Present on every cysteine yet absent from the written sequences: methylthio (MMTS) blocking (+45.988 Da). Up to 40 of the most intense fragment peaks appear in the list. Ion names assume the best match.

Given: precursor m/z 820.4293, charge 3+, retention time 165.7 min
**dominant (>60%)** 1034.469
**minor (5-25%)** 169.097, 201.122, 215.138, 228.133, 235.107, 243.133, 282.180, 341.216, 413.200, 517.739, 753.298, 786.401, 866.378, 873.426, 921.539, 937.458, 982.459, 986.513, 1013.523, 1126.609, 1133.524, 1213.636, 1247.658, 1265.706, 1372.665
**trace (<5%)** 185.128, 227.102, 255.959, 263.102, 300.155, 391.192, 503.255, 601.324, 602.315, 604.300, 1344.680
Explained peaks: internal-PA 169.097 | internal-AI 185.128 | b2 201.122 | internal-EP 227.102 | internal-VQ 228.133 | internal-PAI 282.180 | internal-IVQ 341.216 | internal-PSVE 413.200 | y5 503.255 | y10++ 517.739 | y6 604.300 | y7 753.298 | y8 866.378 | b8 873.426 | b9 986.513 | y10 1034.469 | y11 1133.524 | b11 1213.636
Suggested sequence: LSPSVEPYIVQLVPAICTNAGNK (prob. 0.90)
PTMs: only the fixed ones
Monoisotopic mass: 2458.2600 Da
Intensity explained: 67%
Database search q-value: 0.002
Protein: Elongation factor 3A (YEF3, P16521)
Location: 80-102
Termini: one end was not made by the enzyme
Order taken from the database: L1-S2, P3-Y8, V10-Q11, P14-A15, N19-K23

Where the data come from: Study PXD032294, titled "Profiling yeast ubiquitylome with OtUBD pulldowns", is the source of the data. The sample was sourced from Saccharomyces cerevisiae. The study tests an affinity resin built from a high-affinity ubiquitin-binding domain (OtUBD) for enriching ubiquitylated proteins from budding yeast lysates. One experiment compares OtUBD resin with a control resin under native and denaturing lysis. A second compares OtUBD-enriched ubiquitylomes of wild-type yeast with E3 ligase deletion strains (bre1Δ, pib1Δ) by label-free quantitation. Experimental condition: material: whole cell lysate, affinity pulldown eluate; medium: YPD; time: mid-exponential phase. Proteins were subjected to digestion with trypsin. The spectra were recorded on Q Exactive.